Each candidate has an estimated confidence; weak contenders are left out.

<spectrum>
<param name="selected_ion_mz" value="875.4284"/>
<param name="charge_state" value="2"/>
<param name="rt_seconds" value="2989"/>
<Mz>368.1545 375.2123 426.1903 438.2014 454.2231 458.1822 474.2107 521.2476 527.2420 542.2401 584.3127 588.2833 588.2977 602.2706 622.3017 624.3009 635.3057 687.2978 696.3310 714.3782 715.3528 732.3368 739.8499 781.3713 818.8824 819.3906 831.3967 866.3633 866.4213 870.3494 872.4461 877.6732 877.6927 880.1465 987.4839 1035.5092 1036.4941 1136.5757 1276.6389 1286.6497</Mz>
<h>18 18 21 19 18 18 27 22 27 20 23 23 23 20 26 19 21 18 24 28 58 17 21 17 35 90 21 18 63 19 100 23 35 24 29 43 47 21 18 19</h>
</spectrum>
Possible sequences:
- IGTSDAAVYHLTTDGTK, probability 99%
Chemical formula: C75H120N20O28 | Matched intensity: 42% | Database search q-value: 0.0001 | Measured neutral mass: 1748.842 Da | Stretches of unproven order: G2-T3, A6-V8, H10-L11, T13-K17
Peak annotations: b_5 = 474.2107; y_5 = 521.2476; b_6-H2O = 527.2420; y_6 = 622.3017; y_13^2 = 696.3310; b_8 = 715.3528; y_14^2 = 739.8499; y_15-H2O^2 = 781.3713; y_16^2 = 818.8824; p-H2O^2 = 866.4213; y_8 = 872.4461; y_9 = 1035.5092; y_12 = 1276.6389

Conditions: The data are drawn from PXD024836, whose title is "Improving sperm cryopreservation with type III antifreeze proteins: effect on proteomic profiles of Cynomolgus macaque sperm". The proteins underwent trypsin digestion. Data were collected on timsTOF Pro.